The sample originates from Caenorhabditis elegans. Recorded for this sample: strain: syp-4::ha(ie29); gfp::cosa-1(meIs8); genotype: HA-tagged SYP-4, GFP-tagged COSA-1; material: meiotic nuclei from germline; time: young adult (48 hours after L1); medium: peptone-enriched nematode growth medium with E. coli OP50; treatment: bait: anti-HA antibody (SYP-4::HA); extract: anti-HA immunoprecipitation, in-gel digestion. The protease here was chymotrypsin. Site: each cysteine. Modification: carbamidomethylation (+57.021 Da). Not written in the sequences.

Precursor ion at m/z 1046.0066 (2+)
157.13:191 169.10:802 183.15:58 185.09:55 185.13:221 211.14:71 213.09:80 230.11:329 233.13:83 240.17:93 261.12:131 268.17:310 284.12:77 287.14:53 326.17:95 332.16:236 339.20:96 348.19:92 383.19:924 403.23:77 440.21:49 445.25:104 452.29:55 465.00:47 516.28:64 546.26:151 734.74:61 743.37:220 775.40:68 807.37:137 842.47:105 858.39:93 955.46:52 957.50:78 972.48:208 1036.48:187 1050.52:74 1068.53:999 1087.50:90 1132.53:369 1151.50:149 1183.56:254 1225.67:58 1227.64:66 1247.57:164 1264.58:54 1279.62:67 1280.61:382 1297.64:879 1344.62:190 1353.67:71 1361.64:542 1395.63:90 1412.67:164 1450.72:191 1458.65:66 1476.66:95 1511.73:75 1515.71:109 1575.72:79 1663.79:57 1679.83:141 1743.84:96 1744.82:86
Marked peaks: 230.11 = y2 +PN, 1036.48 = y9, 1151.50 = y10 +D, 1264.58 = y11 +L, 1361.64 = y12 +P, 1476.66 = y13 +D, 1575.72 = y14 +V, 1743.84 = y16 +PA, 185.13 = b2 +AI, 348.19 = b3 +Y, 445.25 = b4 +P, 516.28 = b5 +A, 213.09 = y2-17, 972.48 = y9-64, 1087.50 = y10-64, 1247.57 = y11-17, 1297.64 = y12-64, 1344.62 = y12-17, 1412.67 = y13-64, 1458.65 = y13-18, 1511.73 = y14-64, 1679.83 = y16-64, 157.13 = a2, 268.17 = internal PAV, 326.17 = internal DPL, 332.16 = internal YPA, 383.19 = internal PAVD
Candidates:
- AIYPAVDPLDSTSRIM[Oxidation]DPN (99%)
Theoretical neutral mass: 2089.9990 Da | Error: -0.2 ppm | Share of listed intensity explained: 51% | Cleavages seen: 10 of 18 | Protein match: ATP synthase subunit beta, mitochondrial (atp-2, P46561) | Organism: Caenorhabditis elegans | Observed mass: 2089.999 Da | Order taken from the database: A1-I2, S11-D17, P18-N19